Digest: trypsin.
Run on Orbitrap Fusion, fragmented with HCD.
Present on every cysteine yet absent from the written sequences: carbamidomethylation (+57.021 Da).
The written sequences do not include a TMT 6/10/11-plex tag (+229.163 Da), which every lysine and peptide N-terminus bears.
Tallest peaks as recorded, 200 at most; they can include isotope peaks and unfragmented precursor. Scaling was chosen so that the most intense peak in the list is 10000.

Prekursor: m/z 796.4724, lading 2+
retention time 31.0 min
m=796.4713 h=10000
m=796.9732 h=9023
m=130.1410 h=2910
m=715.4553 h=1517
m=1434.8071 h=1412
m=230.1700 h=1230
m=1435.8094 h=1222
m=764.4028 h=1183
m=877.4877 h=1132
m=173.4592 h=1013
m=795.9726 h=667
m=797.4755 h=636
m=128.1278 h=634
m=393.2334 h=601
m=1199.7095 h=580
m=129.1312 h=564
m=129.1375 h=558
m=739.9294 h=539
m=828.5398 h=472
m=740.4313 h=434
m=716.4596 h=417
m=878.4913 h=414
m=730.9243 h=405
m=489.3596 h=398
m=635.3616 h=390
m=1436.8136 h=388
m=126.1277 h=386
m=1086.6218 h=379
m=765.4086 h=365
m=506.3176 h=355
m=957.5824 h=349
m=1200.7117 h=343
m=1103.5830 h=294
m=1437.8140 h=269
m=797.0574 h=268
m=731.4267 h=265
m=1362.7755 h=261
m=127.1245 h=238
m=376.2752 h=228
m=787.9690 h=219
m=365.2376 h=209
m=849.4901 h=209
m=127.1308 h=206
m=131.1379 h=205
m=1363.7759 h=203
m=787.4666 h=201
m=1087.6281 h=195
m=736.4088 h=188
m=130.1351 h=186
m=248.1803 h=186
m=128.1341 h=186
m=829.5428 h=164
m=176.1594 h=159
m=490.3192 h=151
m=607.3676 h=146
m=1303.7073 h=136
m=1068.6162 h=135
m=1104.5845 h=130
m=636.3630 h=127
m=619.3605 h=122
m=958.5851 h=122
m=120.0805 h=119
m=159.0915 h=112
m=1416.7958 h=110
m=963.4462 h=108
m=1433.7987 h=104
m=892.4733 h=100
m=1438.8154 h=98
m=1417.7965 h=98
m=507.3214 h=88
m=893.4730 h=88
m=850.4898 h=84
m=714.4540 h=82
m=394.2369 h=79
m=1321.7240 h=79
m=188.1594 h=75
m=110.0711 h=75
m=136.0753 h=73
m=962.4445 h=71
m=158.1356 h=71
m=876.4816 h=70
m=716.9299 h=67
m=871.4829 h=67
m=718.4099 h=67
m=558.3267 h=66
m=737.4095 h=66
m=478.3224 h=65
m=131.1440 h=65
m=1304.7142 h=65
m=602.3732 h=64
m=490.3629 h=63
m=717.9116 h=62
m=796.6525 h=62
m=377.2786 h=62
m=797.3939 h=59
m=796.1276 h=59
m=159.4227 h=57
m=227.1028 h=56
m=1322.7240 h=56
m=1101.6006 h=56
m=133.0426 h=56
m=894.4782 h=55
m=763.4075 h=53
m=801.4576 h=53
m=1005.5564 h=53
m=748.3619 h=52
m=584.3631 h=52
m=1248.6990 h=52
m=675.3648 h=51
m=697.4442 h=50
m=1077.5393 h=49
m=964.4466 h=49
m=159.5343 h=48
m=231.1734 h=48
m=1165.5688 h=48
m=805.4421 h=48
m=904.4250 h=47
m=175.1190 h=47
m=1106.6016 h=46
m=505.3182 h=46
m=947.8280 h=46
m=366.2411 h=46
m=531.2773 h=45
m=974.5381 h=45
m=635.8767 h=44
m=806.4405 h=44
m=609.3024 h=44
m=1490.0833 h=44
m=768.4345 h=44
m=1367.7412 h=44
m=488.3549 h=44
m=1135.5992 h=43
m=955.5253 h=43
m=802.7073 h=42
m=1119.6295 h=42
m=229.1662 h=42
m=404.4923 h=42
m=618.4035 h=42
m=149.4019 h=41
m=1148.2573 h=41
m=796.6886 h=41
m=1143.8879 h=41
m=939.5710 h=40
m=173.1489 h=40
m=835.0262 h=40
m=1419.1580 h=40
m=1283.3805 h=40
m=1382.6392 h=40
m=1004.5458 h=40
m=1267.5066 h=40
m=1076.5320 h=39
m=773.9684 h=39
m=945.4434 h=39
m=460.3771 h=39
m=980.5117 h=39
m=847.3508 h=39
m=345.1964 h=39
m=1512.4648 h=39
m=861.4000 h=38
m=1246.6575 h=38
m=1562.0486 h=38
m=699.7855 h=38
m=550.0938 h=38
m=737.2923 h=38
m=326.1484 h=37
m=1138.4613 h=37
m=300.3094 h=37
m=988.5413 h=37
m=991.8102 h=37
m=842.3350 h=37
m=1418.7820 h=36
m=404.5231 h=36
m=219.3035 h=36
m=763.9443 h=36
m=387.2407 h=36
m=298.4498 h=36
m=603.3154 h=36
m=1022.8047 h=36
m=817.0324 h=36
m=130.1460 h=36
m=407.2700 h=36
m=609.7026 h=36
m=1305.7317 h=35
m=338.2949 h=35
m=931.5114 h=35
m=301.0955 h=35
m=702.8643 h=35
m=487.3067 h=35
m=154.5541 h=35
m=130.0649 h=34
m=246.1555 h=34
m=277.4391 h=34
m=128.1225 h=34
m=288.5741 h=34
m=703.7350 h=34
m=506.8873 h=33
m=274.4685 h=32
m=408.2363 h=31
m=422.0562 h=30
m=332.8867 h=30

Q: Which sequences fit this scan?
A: YLEELPEKL
How sure: very high
Could also be: n/a

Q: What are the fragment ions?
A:
126.1277  tag reporter
127.1245  tag reporter
127.1308  tag reporter
128.1225  tag reporter
128.1278  tag reporter
128.1341  tag reporter
129.1312  tag reporter
129.1375  tag reporter
130.1351  tag reporter
130.1410  tag reporter
130.1460  tag reporter
131.1379  tag reporter
131.1440  tag reporter
136.0753  Y immonium
227.1028  int PE
230.1700  cleaved tag
231.1734  cleaved tag isotope
365.2376  a_1
366.2411  a_1 isotope
393.2334  b_1
394.2369  b_1 isotope
478.3224  a_2
487.3067  int EK
489.3596  y_2
490.3629  y_2 isotope
506.3176  b_2
507.3214  b_2 isotope
584.3631  int PEK
607.3676  a_3
618.4035  y_3
635.3616  b_3
636.3630  b_3 isotope
697.4442  y_4-H2O
715.4553  y_4
716.4596  y_4 isotope
730.9243  b_8++
731.4267  b_8++ isotope
736.4088  a_4
737.4095  a_4 isotope
764.4028  b_4
765.4086  b_4 isotope
787.4666  prec-H2O++
787.9690  prec-H2O++ isotope
796.4713  prec++
796.9732  prec++ isotope
797.4755  prec++ 2nd isotope
828.5398  y_5
829.5428  y_5 isotope
849.4901  a_5
850.4898  a_5 isotope
877.4877  b_5
878.4913  b_5 isotope
939.5710  y_6-H2O
957.5824  y_6
958.5851  y_6 isotope
974.5381  b_6
1068.6162  y_7-H2O
1086.6218  y_7
1087.6281  y_7 isotope
1103.5830  b_7
1104.5845  b_7 isotope
1199.7095  y_8
1200.7117  y_8 isotope

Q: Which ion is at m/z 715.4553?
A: The ion at m/z 715.4553 is y_4, corresponding to the last 4 residues (PEKL), charge 1+.

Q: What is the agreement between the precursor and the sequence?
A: Against the calculated m/z of 796.4710, the error is +1.8 ppm.

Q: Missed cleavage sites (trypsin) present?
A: Missed sites: 1, after K8.

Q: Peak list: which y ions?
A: y2, y3, y4, y5, y6, y7 and y8.